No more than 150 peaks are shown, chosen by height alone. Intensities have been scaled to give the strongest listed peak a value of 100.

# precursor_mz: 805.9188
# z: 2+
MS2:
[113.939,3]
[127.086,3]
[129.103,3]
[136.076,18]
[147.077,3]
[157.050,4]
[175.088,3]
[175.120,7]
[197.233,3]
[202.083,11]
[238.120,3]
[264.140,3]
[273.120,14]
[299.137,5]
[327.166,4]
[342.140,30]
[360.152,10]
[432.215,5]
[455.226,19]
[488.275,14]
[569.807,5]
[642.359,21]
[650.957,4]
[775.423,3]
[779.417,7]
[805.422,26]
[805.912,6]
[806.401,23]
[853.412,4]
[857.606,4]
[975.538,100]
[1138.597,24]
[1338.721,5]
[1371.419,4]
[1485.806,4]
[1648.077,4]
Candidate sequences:
* (+43.01)-SAASLYPVHPEAVAR | strong, 90%
Modifications: carbamylation on the N-terminus
Elemental formula: C71H111N21O22
Cleavages seen: 8 of 14
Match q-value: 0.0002
Source protein: Acetyl-coenzyme A synthetase 1 (acsA1, Q9I558)
Observed mass: 1609.823 Da
Identified fragments:
Imm-Y	136.08
y1	175.12
b2	202.08
b3	273.12
b4-H2O	342.14
b4	360.15
b5-H2O	455.23
y9++	488.28
y10++	569.81
y6	642.36
y7	779.42
y9	975.54
y10	1138.60
y12	1338.72

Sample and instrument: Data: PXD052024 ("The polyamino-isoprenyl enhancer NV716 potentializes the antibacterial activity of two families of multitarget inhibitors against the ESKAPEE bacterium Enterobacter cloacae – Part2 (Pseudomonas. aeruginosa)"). The sample comes from Pseudomonas aeruginosa BWHPSA046. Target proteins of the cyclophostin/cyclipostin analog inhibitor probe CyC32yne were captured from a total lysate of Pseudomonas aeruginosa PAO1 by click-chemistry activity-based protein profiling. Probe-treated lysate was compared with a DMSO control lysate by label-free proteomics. Experimental condition: strain: PAO1; material: total cell lysate; extract: streptavidin enrichment of desthiobiotin-clicked proteins. The proteins were cleaved with trypsin. Spectrometer: Q Exactive Plus. These are deconvoluted peaks, so an ion of higher charge, the precursor included, can appear at its 1+ m/z.